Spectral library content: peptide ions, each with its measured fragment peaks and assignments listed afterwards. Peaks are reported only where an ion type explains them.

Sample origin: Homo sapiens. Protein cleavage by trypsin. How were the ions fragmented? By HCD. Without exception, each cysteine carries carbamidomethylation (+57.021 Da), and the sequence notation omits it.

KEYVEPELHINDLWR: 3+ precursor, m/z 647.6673
102.056 193 <imm. E>,
110.072 816 <imm. H>,
136.076 354 <imm. Y>,
159.092 84 <imm. W>,
175.119 250 <y1+>,
201.124 140 <VE-CO internal>,
223.156 101 <LH-CO internal>,
227.103 217 <EP internal>,
229.119 222 <VE internal>,
235.145 271 <YV-CO internal>,
240.135 464 <b2-H2O+>,
241.119 172 <b2-NH3+>,
251.151 221 <LH internal>,
258.145 138 <b2+>,
263.139 203 <YV internal>,
265.119 178 <EY-CO internal>,
293.113 279 <EY internal>,
340.187 110 <PEL internal>,
361.199 83 <y2+>,
392.182 196 <EYV internal>,
421.209 127 <b3+>,
474.283 445 <y3+>,
477.251 557 <y7++>,
520.278 91 <b4+>,
533.794 323 <y8++>,
563.283 211 <b9++>,
589.311 146 <y4+>,
632.295 82 <b5-NH3+>,
641.992 258 <p-NH3+++>,
649.319 166 <b5+>,
702.357 455 <y11-H2O++>,
703.354 999 <y5+>,
711.363 155 <y11++>,
734.363 83 <b12++>,
760.896 150 <y12++>,
816.437 962 <y6+>,
842.429 417 <y13++>,
875.415 219 <b7+>,
897.945 85 <y14-H2O++>,
906.951 194 <y14++>,
953.496 567 <y7+>,
988.500 332 <b8+>,
1066.580 186 <y8+>,
1292.676 530 <y10+>,
1421.723 110 <y11+>
Est. probability: 99%

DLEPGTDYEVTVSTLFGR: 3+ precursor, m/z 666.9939
102.055 81 <imm. E>,
112.087 19 <imm. R-NH3>,
120.081 75 <imm. F>,
127.087 21 <PG-CO internal>,
136.076 108 <imm. Y>,
155.081 75 <PG internal>,
158.092 43 <y1-NH3+>,
175.119 92 <y1+>,
187.144 25 <TL-CO internal>,
201.123 999 <a2+>,
215.114 44 <y2-NH3+>,
215.139 19 <TL internal>,
229.118 323 <b2+>,
232.140 61 <y2+>,
238.119 26 <PGT-H2O internal>,
251.103 26 <DY-CO internal>,
256.129 63 <PGT internal>,
279.098 21 <DY internal>,
293.113 40 <YE internal>,
358.161 45 <b3+>,
362.181 68 <y3-NH3+>,
371.156 270 <PGTD internal>,
379.208 143 <y3+>,
408.139 26 <DYE internal>,
492.293 115 <y4+>,
534.218 63 <PGTDY internal>,
593.340 143 <y5+>,
662.363 27 <y6-H2O+>,
663.260 153 <PGTDYE internal>,
680.371 477 <y6+>,
779.440 174 <y7+>,
880.487 256 <y8+>,
979.557 106 <y9+>,
1108.597 54 <y10+>,
1271.662 37 <y11+>
Est. probability: 99%

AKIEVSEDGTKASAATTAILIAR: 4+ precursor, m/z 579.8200
157.133 186 <AI-CO internal>,
158.092 110 <y1-NH3+>,
159.076 48 <GT internal>,
175.119 413 <y1+>,
183.113 60 <b2-NH3+>,
185.128 148 <AI internal>,
199.180 169 <IL-CO internal>,
200.139 292 <b2+>,
215.138 73 <IE-CO internal>,
226.118 80 <AAT-H2O internal>,
227.175 132 <IL internal>,
229.130 152 <y2-NH3+>,
243.134 132 <IE internal>,
244.129 78 <AAT internal>,
246.156 174 <y2+>,
295.212 74 <b3-H2O+>,
298.212 54 <AIL internal>,
313.222 100 <b3+>,
342.211 94 <y3-NH3+>,
359.240 590 <y3+>,
442.265 79 <b4+>,
472.324 999 <y4+>,
541.334 131 <b5+>,
585.408 622 <y5+>,
656.444 314 <y6+>,
694.359 56 <b14++>,
757.492 118 <y7+>,
771.395 52 <b16-H2O++>,
872.435 60 <b8+>,
1030.509 69 <b10+>
Est. probability: 90%